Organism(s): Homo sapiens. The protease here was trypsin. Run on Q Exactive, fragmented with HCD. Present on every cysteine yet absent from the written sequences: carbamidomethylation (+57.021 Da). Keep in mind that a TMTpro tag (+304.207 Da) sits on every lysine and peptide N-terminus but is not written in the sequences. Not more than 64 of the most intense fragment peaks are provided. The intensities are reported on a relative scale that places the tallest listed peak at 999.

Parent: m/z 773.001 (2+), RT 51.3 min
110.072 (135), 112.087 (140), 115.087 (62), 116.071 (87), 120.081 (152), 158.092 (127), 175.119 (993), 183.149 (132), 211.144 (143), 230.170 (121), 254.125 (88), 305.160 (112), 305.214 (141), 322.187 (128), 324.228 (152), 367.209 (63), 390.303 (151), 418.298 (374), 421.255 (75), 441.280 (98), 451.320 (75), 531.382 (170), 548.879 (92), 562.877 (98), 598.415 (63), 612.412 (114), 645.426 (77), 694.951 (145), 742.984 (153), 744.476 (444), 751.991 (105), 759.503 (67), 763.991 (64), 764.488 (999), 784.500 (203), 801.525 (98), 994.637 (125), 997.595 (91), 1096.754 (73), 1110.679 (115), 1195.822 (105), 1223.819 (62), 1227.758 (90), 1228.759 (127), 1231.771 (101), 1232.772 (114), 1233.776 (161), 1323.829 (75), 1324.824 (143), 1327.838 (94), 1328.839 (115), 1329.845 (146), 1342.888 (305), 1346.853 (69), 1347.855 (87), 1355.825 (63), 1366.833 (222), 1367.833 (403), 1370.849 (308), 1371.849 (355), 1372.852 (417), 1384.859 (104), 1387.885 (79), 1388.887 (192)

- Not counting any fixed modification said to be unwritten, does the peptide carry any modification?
  None.

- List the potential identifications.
  LINRPIIVFR - 0.99

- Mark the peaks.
  112.087 → imm. R-NH3
120.081 → imm. F
158.092 → y1-NH3+
175.119 → y1+
183.149 → int(PI-CO)
211.144 → int(PI)
305.160 → y2-NH3+
305.214 → tag ion
322.187 → y2+
324.228 → int(PII)
390.303 → a1+
418.298 → b1+
421.255 → y3+
441.280 → b5-NH3++
531.382 → b2+
562.877 → b7++
612.412 → b8++
645.426 → b3+
744.476 → y6+
763.991 → precursor-H2O++
764.488 → precursor-NH3++
784.500 → b4-NH3+
801.525 → b4+
994.637 → b6-NH3+
997.595 → y8-NH3+
1110.679 → y9-NH3+
1195.822 → a8+
1223.819 → b8+

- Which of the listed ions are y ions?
  y1, y2, y3 and y6.

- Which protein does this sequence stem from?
  Fascin (FSCN1, Q16658), residues 380 to 389.